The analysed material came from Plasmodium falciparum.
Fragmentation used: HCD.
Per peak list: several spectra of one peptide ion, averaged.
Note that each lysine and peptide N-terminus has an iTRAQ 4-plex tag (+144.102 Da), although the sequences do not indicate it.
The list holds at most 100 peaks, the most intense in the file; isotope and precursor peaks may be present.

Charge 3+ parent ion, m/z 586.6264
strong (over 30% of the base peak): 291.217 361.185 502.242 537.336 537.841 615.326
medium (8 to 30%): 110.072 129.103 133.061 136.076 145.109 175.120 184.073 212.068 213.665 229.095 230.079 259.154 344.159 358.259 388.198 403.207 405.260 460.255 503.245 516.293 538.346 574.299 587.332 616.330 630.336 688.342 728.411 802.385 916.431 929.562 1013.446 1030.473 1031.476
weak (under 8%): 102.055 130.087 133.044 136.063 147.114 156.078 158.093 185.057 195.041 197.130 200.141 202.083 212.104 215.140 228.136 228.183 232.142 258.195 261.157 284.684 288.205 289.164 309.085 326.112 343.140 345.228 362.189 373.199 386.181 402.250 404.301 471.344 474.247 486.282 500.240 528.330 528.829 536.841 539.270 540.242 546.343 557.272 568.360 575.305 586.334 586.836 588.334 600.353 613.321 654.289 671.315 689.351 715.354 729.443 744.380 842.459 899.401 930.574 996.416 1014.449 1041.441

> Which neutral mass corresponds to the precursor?
Computed: 1756.857 Da. Method: (m/z − 1.00728) × 3.

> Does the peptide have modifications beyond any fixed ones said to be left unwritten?
None to report.

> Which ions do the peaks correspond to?
175.120	y1 +R
361.185	y3 +GE
460.255	y4 +V
574.299	y5 +N
688.342	y6 +N
802.385	y7 +N
916.431	y8 +N
1030.473	y9 +N
259.154	b1 +N
388.198	b2 +E
502.242	b3 +N
615.326	b4 +I
728.411	b5 +I
842.459	b6 +N
158.093	y1-NH3
344.159	y3-NH3
557.272	y5-NH3
671.315	y6-NH3
899.401	y8-NH3
1013.446	y9-NH3
474.247	a3
587.332	a4
343.140	int(NNN)
102.055	Imm-E
145.109	whole tag
362.189	y3 M+1
503.245	b3 M+1
575.305	y5 M+1
588.334	a4 M+1
616.330	b4 M+1
689.351	y6 M+1
1014.449	y9-NH3 M+1
1031.476	y9 M+1

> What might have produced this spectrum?
NENIINNNNNVGER (99%)